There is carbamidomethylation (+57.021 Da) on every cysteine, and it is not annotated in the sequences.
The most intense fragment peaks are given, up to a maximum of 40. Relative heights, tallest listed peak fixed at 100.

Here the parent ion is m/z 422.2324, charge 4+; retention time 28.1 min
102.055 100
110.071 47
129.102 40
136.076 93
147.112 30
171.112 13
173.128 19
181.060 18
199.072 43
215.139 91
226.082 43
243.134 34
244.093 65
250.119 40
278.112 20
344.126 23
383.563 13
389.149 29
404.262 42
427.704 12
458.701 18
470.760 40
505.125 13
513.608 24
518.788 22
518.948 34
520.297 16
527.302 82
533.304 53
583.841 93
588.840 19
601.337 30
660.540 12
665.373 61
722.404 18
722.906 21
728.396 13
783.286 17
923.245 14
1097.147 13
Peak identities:
147.112 → y1
404.262 → y3
533.304 → y4
470.760 → y7^2
527.302 → y8^2
583.841 → y9^2
665.373 → y10^2
243.134 → b2
129.102 → y1-H2O
518.788 → y8-NH3^2
728.396 → b6-H2O
215.139 → a2
226.082 → EN-H2O internal
244.093 → EN internal
250.119 → NY-CO internal
278.112 → NY internal
102.055 → imm. E
110.071 → imm. H
136.076 → imm. Y
Suggested sequence: IENYLLRNHETRK (very high)
Modifications: none
Theoretical neutral mass: 1684.9009 Da
Precursor error: -0.2 ppm
Explained intensity: 71%
Bond coverage: 8 of 12
Protein: F-actin-uncapping protein LRRC16A (CARMIL1, Q5VZK9)
Protein positions: 657-669
Species: Homo sapiens
Observed mass: 1684.900 Da
Residues whose order the peaks leave open: I1-E2, R7-H9, T11-R12

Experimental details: The sample was prepared from Homo sapiens. For digestion, trypsin was used. Fragmentation was carried out by HCD.